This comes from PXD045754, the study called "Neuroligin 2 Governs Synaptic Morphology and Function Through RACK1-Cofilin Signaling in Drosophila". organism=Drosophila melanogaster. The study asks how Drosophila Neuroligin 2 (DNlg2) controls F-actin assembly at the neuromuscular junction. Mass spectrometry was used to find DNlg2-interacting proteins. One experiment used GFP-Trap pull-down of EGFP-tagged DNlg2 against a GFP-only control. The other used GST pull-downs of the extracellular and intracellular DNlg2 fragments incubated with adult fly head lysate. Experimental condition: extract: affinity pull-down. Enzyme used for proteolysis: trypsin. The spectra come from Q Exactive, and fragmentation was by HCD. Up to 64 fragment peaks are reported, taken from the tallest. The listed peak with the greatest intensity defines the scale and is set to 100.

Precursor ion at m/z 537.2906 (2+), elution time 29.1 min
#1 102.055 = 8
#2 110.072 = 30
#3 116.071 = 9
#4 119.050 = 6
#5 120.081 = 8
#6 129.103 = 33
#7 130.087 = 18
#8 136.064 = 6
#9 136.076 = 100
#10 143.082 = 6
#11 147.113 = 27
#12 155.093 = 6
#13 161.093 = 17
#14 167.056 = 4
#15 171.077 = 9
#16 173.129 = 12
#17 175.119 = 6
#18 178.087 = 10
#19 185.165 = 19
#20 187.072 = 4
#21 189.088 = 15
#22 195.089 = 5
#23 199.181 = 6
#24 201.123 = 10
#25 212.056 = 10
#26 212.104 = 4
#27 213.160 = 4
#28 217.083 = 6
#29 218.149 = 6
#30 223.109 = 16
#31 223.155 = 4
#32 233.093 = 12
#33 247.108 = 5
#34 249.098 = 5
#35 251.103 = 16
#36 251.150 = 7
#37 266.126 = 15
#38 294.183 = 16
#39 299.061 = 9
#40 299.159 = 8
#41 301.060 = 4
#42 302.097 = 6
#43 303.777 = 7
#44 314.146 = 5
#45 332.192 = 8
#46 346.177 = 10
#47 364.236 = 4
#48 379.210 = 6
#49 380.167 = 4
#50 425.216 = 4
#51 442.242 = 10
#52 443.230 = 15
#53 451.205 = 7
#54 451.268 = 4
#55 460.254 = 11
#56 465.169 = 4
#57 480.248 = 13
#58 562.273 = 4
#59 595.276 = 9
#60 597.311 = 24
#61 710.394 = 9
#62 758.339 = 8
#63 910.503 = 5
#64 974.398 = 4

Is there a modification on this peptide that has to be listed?
Modifications to report: none.

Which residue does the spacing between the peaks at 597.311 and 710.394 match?
Gap of 113.083 observed, consistent with residue mass 113.084 for leucine or isoleucine (L/I).

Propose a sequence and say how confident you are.
YSLIHQNAK
Assignment confidence: 99%

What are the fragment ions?
136.076 -> immonium Y, 129.103 -> y_1-18, 110.072 -> immonium H, 147.113 -> y_1, 597.311 -> y_5, 130.087 -> y_1-17, 223.109 -> a_2, 251.103 -> b_2, 443.230 -> y_4-17, 266.126 -> internal-HQ, 233.093 -> b_2-18, 460.254 -> y_4, 346.177 -> b_3-18, 201.123 -> y_2-17, 442.242 -> y_4-18, 710.394 -> y_6, 299.159 -> y_5^2, 332.192 -> y_3, 451.205 -> internal-HQNA, 251.150 -> internal-IH, 379.210 -> internal-IHQ, 218.149 -> y_2, 910.503 -> y_8, 314.146 -> internal-QNA, 380.167 -> internal-HQN, 223.155 -> internal-IH-28, 364.236 -> internal-LIH, 451.268 -> internal-SLIH